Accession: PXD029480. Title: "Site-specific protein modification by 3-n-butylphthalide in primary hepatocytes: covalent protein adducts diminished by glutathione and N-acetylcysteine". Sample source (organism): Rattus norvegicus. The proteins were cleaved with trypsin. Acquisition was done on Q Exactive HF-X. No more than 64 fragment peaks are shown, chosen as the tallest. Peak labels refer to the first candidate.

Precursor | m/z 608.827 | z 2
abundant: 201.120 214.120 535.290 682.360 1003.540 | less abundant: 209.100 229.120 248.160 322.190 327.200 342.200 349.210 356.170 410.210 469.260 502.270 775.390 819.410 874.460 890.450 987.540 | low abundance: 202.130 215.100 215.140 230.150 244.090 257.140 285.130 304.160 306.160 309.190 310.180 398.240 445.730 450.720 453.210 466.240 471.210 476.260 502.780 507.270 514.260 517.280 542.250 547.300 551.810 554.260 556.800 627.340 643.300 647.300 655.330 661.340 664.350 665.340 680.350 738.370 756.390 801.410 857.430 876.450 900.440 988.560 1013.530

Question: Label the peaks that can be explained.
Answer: 214.120: b2, 230.150: y2-H2O, 248.160: y2, 309.190: b3-H2O, 310.180: b3-NH3, 327.200: b3, 349.210: y3, 356.170: internal AHF, 398.240: b4, 410.210: y6^2, 445.730: y7^2, 471.210: internal HFW, 502.270: y8^2, 517.280: b5-H2O, 535.290: b5, 542.250: internal AHFW, 551.810: y9^2, 664.350: b6-H2O, 665.340: b6-NH3, 682.360: b6, 801.410: y6-H2O, 819.410: y6, 890.450: y7, 1003.540: y8

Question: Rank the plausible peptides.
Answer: NVLAHFWTTK, almost certain

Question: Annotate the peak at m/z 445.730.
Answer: m/z 445.730 is identified as y7^2, representing the last 7 residues (AHFWTTK), charge 2+.

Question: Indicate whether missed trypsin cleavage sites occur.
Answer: It has none.